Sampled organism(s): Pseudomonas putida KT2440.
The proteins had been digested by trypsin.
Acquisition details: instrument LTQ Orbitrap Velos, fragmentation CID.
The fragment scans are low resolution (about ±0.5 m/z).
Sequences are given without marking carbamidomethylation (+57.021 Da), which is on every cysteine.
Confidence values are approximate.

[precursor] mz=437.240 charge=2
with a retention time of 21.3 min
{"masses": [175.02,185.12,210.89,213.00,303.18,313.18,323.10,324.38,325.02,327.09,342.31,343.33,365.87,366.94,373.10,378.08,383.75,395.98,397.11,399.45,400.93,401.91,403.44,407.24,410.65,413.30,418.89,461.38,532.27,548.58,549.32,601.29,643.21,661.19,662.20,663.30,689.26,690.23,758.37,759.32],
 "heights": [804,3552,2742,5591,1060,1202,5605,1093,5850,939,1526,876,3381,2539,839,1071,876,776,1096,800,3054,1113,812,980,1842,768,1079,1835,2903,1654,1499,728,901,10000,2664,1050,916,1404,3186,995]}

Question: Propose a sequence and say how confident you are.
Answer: LVEAGTQR (very strong)

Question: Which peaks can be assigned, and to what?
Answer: 661.19 -> y6 | 213.00 -> b2 | 185.12 -> a2 | 532.27 -> y5 | 662.20 -> y6 iso1 | 461.38 -> y4 | 342.31 -> b3 | 303.18 -> y2 | 175.02 -> y1 | 413.30 -> b4

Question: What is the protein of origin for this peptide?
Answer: Probable alpha-L-glutamate ligase (rimK, Q88R85), residues 18 to 25.

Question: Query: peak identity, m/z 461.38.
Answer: m/z 461.38 corresponds to y4, i.e. the last 4 residues (GTQR), charge 1+.